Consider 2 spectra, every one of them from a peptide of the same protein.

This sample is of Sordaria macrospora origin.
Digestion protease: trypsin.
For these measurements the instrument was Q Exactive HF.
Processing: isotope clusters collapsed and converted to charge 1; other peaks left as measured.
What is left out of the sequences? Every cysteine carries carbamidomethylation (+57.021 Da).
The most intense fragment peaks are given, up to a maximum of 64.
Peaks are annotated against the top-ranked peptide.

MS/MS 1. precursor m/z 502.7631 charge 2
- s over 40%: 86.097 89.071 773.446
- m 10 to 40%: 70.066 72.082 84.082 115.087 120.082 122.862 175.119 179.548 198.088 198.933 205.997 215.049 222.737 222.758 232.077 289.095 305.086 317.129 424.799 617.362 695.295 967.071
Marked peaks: 86.097 (immonium L/I), 773.446 (y7), 72.082 (immonium V), 617.362 (y5), 175.119 (y1), 317.129 (internal-CGV), 232.077 (b2), 289.095 (b3)
Peptide call: ACGVLETVR, probability 0.99

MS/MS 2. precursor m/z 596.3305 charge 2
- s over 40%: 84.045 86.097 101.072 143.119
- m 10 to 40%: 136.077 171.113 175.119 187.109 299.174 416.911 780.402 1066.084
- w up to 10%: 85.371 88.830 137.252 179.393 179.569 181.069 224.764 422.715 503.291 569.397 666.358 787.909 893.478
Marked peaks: 86.097 (immonium L/I), 101.072 (immonium Q), 143.119 (a2), 84.045 (immonium Q-NH3), 780.402 (y6), 175.119 (y1), 171.113 (b2), 299.174 (b3), 136.077 (immonium Y), 893.478 (y7), 503.291 (y4), 666.358 (y5)
Peptide call: GLQINYNITR, probability 0.99

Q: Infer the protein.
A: Uncharacterized protein (SMACR_04508, A0A8S8ZUT6).